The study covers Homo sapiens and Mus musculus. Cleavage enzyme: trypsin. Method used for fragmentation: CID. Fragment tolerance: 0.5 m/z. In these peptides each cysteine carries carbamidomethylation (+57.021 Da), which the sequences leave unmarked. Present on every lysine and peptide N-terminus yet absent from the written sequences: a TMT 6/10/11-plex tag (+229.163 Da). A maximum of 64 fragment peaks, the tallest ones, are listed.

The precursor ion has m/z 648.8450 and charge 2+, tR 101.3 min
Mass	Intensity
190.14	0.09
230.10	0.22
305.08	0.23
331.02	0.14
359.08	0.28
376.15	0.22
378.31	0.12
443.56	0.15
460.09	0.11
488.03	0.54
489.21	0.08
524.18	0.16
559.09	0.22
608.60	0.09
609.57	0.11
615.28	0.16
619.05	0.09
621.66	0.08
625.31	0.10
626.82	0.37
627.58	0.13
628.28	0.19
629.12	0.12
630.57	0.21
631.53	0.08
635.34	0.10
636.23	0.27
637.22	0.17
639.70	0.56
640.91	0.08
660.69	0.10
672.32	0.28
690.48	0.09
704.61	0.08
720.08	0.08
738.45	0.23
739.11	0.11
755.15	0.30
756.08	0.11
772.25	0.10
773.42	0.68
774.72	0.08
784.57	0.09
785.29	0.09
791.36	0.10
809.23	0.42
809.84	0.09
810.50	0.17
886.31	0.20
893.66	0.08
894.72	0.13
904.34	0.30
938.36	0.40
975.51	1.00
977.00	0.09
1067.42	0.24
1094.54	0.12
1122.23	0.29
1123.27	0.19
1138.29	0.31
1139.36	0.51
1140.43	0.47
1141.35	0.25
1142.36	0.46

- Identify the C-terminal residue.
  R, that is, arginine.

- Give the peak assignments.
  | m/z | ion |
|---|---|
| 975.51 | b7 |
| 773.42 | b5 |
| 639.70 | prec-18^2 |
| 488.03 | b2 |
| 809.23 | y7 |
| 938.36 | y8 |
| 904.34 | b6 |
| 359.08 | b1 |
| 672.32 | b4 |
| 305.08 | y2-17 |
| 738.45 | y6 |
| 559.09 | b3 |
| 376.15 | y3-17 |
| 886.31 | b6-18 |
| 524.18 | y4 |
| 331.02 | a1 |
| 460.09 | a2 |
| 791.36 | y7-18 |
| 625.31 | y5 |
| 489.21 | b2 isotope |

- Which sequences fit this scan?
  1) EEALTMAFR: 0.99